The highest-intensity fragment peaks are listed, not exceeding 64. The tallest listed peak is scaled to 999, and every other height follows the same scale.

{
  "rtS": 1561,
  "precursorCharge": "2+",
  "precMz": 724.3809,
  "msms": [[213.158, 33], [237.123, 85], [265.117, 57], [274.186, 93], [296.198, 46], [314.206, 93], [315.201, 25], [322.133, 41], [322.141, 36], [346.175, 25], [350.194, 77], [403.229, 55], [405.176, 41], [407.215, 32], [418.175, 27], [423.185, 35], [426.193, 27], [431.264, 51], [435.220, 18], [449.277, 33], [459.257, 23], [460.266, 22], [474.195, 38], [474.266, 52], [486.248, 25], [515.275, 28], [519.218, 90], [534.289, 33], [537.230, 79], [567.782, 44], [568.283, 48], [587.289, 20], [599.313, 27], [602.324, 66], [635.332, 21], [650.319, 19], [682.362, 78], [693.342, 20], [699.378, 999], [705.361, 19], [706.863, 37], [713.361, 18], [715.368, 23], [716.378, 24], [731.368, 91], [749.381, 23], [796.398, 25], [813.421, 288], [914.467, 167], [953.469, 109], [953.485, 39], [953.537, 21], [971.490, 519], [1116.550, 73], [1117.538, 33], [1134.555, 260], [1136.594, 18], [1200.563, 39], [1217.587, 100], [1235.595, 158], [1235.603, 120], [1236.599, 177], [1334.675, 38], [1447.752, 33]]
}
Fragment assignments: 274.19 [y2 +VR] | 403.23 [y3 +E] | 474.27 [y4 +A] | 602.32 [y5 +Q] | 699.38 [y6 +P] | 350.19 [y6^2] | 813.42 [y7 +N] | 407.22 [y7^2] | 914.47 [y8 +T] | 971.49 [y9 +G] | 486.25 [y9^2] | 1134.56 [y10 +Y] | 567.78 [y10^2] | 1235.60 [y11 +T] | 1334.68 [y12 +V] | 213.16 [b2 +LV] | 314.21 [b3 +T] | 534.29 [b5 +YG] | 635.33 [b6 +T] | 749.38 [b7 +N] | 796.40 [y7-17] | 953.49 [y9-18] | 1116.55 [y10-18] | 1117.54 [y10-17] | 1217.59 [y11-18] | 296.20 [b3-18] | 459.26 [b4-18] | 731.37 [b7-18] | 715.37 [parent-18^2] | 1447.75 [parent] | 237.12 [TY-28 internal] | 265.12 [TY internal] | 322.14 [TYG internal] | 423.19 [TYGT internal] | 568.28 [y10^2 M+1] | 1236.60 [y11 M+1]
Leading candidate: LVTYGTNPQAEVR (secure)
Chemical formula: C63H102N18O21
Mass error: +0.4 ppm
Intensity explained: 77%
Source protein: UDP-N-acetylmuramate--L-alanine ligase (murC, B8H086)
Position in protein: 240-252
Taxon: Caulobacter vibrioides
Neutral mass: 1446.747 Da
Stretches of unproven order: V12-R13

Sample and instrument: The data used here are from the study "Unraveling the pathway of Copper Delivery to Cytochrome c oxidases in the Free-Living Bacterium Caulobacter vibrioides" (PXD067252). In terms of species, the sample is from Caulobacter vibrioides NA1000. Experimental condition: strain: NA1000; material: whole cells. Proteolytic enzyme: trypsin. Spectra were acquired on timsTOF Pro.